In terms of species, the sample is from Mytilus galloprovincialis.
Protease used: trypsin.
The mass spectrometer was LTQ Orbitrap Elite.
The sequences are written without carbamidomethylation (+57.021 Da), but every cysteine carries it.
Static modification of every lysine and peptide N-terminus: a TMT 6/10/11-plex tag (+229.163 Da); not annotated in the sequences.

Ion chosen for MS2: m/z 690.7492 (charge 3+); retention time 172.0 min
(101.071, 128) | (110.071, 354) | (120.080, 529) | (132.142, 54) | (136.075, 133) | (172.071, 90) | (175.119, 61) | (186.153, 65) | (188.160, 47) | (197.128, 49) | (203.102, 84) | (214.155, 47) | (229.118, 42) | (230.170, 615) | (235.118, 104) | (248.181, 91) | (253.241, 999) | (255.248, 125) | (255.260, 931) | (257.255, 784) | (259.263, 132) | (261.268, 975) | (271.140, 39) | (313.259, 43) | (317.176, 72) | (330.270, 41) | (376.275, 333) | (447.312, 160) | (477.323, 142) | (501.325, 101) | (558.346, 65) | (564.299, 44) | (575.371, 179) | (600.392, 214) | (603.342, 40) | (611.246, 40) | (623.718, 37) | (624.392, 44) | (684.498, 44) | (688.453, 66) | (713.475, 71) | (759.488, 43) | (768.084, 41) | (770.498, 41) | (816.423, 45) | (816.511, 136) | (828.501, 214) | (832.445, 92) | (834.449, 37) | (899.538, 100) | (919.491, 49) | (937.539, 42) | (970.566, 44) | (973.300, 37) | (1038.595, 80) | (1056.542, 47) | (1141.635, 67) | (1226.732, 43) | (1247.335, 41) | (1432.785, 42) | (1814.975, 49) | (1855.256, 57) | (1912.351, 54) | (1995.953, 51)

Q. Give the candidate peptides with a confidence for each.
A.
* ASLVIDAANGIGAIQAK (99%)

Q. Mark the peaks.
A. 101.071 is immonium Q, 230.170 is intact tag, 376.275 is y1, 447.312 is y2, 501.325 is b3, 558.346 is y3-NH3, 575.371 is y3, 600.392 is b4, 688.453 is y4, 713.475 is b5, 759.488 is y5, 816.511 is y6, 828.501 is b6, 899.538 is b7, 970.566 is b8, 1141.635 is b10

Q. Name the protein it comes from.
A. Phosphoacetylglucosamine mutase (MGAL_10B002635, A0A8B6DE11), residues 256 to 272.